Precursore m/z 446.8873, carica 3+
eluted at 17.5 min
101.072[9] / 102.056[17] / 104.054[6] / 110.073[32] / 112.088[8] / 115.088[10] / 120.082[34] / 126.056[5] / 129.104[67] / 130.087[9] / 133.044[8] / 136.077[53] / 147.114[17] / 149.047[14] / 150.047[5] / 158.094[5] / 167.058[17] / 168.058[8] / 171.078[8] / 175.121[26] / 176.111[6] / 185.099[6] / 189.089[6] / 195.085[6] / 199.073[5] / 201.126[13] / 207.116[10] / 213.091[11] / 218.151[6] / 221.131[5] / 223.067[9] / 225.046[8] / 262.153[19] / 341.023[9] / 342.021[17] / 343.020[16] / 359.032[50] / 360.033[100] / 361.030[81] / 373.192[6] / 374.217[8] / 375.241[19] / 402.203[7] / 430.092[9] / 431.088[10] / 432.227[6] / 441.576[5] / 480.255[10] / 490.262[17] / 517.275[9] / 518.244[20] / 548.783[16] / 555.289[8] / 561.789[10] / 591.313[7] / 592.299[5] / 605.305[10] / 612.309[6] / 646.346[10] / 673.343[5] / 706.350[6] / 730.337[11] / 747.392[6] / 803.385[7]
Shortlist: {"ESYRPDTDLSR": "99%"}
Mods: none; Calculated monoisotopic mass: 1337.6212 Da; Precursor mass error: +14.1 ppm; Bond coverage: 10 of 10; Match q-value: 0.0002; From protein: Cyclin-Y (CCNY, Q8ND76); Location: 24-34; Neutral mass: 1337.640 Da; Termini: one end was not made by the enzyme
Ion assignments:
101.072[9] [unknown] / 102.056[17] [a1] / 104.054[6] [unknown] / 110.073[32] [unknown] / 112.088[8] [immonium R-NH3] / 115.088[10] [unknown] / 120.082[34] [unknown] / 126.056[5] [unknown] / 129.104[67] [unknown] / 130.087[9] [unknown] / 133.044[8] [unknown] / 136.077[53] [immonium Y] / 147.114[17] [unknown] / 149.047[14] [unknown] / 150.047[5] [unknown] / 158.094[5] [y1-NH3] / 167.058[17] [unknown] / 168.058[8] [unknown] / 171.078[8] [unknown] / 175.121[26] [y1] / 176.111[6] [unknown] / 185.099[6] [unknown] / 189.089[6] [a2] / 195.085[6] [unknown] / 199.073[5] [b2-H2O] / 201.126[13] [unknown] / 207.116[10] [unknown] / 213.091[11] [unknown] / 218.151[6] [unknown] / 221.131[5] [unknown] / 223.067[9] [unknown] / 225.046[8] [unknown] / 262.153[19] [y2] / 341.023[9] [unknown] / 342.021[17] [unknown] / 343.020[16] [unknown] / 359.032[50] [unknown] / 360.033[100] [unknown] / 361.030[81] [unknown] / 373.192[6] [unknown] / 374.217[8] [unknown] / 375.241[19] [y3] / 402.203[7] [y7^2] / 430.092[9] [unknown] / 431.088[10] [unknown] / 432.227[6] [unknown] / 441.576[5] [unknown] / 480.255[10] [y8^2] / 490.262[17] [y4] / 517.275[9] [unknown] / 518.244[20] [b4-H2O] / 548.783[16] [unknown] / 555.289[8] [unknown] / 561.789[10] [y9^2] / 591.313[7] [y5] / 592.299[5] [unknown] / 605.305[10] [y10^2] / 612.309[6] [unknown] / 646.346[10] [unknown] / 673.343[5] [unknown] / 706.350[6] [y6] / 730.337[11] [b6-H2O] / 747.392[6] [unknown] / 803.385[7] [y7]

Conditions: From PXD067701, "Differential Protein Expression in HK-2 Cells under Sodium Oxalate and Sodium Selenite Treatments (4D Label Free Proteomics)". Organism(s): Homo sapiens. Sample details: strain: HK-2; material: cells. The proteins were cleaved with trypsin. MS instrument: Q Exactive | fragmentation: HCD.